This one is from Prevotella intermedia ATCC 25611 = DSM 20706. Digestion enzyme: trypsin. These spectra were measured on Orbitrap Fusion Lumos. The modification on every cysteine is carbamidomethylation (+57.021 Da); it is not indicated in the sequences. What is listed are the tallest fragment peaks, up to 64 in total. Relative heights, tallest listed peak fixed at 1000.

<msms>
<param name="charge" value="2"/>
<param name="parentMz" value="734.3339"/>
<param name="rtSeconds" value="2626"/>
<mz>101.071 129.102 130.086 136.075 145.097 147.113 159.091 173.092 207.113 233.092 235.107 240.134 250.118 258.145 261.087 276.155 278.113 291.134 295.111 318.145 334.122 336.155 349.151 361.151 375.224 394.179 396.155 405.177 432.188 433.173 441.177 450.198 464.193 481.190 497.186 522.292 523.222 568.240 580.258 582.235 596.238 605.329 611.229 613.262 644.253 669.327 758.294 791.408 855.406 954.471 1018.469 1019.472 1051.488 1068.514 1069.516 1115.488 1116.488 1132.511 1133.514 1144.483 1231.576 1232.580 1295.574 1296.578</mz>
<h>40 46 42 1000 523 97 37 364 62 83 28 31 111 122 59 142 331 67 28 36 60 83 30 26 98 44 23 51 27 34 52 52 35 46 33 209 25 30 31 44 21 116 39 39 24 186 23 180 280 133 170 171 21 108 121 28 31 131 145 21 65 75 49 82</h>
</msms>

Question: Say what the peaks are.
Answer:
  147.113 y1 +K
  276.155 y2 +E
  375.224 y3 +V
  522.292 y4 +F
  669.327 y5 +M[+15.9949]
  855.406 y6 +W
  1018.469 y7 +Y
  1132.511 y8 +N
  1295.574 y9 +Y
  173.092 b2 +TA
  336.155 b3 +Y
  450.198 b4 +N
  613.262 b5 +Y
  129.102 y1-H2O
  130.086 y1-NH3
  258.145 y2-H2O
  605.329 y5-CH4SO
  791.408 y6-CH4SO
  954.471 y7-CH4SO
  1068.514 y8-CH4SO
  1115.488 y8-NH3
  1231.576 y9-CH4SO
  318.145 b3-H2O
  432.188 b4-H2O
  433.173 b4-NH3
  596.238 b5-NH3
  145.097 a2
  207.113 internal AY-CO
  235.107 internal AY
  250.118 internal YN-CO
  278.113 internal YN
  295.111 internal M[+15.9949]F
  334.122 internal WM[+15.9949]
  349.151 internal AYN
  394.179 internal M[+15.9949]FV
  441.177 internal YNY
  464.193 internal NYW
  481.190 internal WM[+15.9949]F
  497.186 internal YWM[+15.9949]
  523.222 internal M[+15.9949]FVE
  580.258 internal WM[+15.9949]FV
  611.229 internal NYWM[+15.9949]
  644.253 internal YWM[+15.9949]F
  136.075 immonium Y
  159.091 immonium W
  1019.472 y7 13C
  1069.516 y8-CH4SO 13C
  1116.488 y8-NH3 13C
  1133.514 y8 13C
  1232.580 y9-CH4SO 13C

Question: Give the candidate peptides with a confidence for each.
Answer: TAYNYWM[+15.9949]FVEK
Estimated confidence: 99%
Alternatives: none

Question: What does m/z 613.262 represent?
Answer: m/z 613.262: b5, the first 5 residues (TAYNY), charge 1+.